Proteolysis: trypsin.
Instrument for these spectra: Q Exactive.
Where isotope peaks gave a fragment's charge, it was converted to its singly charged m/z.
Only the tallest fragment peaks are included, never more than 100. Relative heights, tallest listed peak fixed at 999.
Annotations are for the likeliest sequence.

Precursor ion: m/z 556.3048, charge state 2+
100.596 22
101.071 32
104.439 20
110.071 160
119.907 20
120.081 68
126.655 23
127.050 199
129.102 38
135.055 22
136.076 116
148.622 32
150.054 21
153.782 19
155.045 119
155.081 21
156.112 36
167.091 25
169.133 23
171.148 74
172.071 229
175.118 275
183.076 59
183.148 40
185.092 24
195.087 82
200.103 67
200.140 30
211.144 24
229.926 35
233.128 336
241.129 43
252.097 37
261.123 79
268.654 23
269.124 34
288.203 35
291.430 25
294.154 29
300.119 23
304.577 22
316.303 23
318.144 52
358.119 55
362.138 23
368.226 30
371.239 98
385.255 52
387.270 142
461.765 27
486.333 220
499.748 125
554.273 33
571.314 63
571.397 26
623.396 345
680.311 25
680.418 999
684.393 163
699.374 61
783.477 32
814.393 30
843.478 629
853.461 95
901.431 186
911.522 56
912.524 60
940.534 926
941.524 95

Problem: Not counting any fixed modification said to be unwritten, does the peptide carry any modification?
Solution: Nope.

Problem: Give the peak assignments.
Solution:
ion	m/z
H immonium	110.071
Y immonium	136.076
b2-NH3	155.045
int(GH-CO)	167.091
b2	172.071
y1	175.118
int(GH)	195.087
int(PY-CO)	233.128
a3	241.129
b3-NH3	252.097
int(PY)	261.123
b3	269.124
y2	288.203
int(GHV)	294.154
int(PYG)	318.144
y3	387.270
y4	486.333
int(PYGHV)	554.273
y5	623.396
y6	680.418
y7	843.478
y8	940.534

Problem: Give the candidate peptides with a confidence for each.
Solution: GNPYGHVVLR
Chance of being right: 0.99